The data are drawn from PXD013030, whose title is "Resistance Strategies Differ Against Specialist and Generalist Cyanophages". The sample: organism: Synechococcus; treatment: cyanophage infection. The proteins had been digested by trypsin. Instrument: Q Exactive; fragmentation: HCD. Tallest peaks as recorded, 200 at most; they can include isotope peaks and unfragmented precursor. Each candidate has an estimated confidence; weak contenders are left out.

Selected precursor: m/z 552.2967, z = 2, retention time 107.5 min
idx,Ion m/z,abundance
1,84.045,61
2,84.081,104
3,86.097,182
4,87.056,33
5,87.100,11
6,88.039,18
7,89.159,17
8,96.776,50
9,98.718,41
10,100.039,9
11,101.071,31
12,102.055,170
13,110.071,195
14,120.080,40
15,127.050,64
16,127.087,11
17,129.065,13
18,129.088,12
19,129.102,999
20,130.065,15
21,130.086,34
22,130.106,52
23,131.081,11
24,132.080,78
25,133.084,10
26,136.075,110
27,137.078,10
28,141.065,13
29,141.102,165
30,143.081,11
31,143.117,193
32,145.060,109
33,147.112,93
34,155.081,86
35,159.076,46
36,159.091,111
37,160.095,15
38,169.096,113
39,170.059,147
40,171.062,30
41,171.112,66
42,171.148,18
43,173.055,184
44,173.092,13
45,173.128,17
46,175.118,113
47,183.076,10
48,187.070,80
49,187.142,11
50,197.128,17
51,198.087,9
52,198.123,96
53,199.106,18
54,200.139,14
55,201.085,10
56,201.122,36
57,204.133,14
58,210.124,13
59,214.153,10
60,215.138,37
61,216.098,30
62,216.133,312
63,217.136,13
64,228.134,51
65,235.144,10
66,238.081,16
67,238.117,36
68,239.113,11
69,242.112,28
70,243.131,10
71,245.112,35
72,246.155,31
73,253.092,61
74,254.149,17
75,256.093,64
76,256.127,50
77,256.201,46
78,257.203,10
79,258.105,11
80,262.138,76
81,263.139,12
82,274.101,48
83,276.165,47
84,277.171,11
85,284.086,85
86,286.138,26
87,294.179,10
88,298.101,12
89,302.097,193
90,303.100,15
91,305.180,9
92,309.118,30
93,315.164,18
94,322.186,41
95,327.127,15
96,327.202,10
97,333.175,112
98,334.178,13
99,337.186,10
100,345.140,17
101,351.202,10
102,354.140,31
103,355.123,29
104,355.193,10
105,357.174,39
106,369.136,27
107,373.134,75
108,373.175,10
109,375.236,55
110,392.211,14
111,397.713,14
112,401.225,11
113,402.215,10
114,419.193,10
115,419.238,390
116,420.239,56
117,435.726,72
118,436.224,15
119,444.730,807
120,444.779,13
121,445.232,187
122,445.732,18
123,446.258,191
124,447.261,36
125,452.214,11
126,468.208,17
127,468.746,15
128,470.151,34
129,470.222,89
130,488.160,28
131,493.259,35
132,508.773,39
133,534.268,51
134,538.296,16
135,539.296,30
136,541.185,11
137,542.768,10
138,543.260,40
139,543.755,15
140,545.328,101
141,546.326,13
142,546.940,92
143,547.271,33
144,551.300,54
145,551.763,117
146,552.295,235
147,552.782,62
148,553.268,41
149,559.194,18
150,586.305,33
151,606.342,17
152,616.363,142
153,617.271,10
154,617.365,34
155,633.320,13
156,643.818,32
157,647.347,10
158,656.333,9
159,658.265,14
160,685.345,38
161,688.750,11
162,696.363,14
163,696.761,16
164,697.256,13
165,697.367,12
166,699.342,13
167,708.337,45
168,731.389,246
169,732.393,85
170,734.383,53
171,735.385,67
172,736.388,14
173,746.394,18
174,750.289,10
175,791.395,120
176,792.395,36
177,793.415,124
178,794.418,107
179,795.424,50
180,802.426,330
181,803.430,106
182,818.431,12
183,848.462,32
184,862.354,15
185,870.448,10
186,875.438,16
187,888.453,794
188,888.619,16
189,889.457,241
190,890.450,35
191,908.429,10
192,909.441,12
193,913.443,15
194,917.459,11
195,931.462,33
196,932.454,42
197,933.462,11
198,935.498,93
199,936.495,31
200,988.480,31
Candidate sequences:
1) SKPGSIDPFR | secure, 99%
Elemental formula: C49H78N14O15
Theoretical neutral mass: 1102.5771 Da
Intensity explained: 34%
Cleavages seen: 9 of 9
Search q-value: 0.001
Measured neutral mass: 1102.579 Da
Order not fixed by the main ion series: none
Peak assignments: 84.081 -> immonium K-NH3, 86.097 -> immonium L/I, 87.100 -> immonium L/I M+1, 88.039 -> immonium D, 120.080 -> immonium F, 175.118 -> y1+, 198.123 -> b2-H2O+, 199.106 -> b2-NH3+, 216.133 -> b2+, 217.136 -> b2+ M+1, 242.112 -> internal PGS, 322.186 -> y2+, 355.193 -> internal PGSI, 401.225 -> y3-H2O+, 402.215 -> y3-NH3+, 419.238 -> y3+, 420.239 -> y3+ M+1, 435.726 -> y8-H2O++, 436.224 -> y8-H2O++ M+1, 444.730 -> y8++, 445.232 -> y8++ M+1, 445.732 -> y8++ M+2, 470.222 -> internal PGSID, 508.773 -> y9++, 534.268 -> y4+, 552.295 -> precursor++, 647.347 -> y5+, 685.345 -> b7+, 734.383 -> y6+, 791.395 -> y7+, 792.395 -> y7+ M+1, 870.448 -> y8-H2O+, 888.453 -> y8+, 889.457 -> y8+ M+1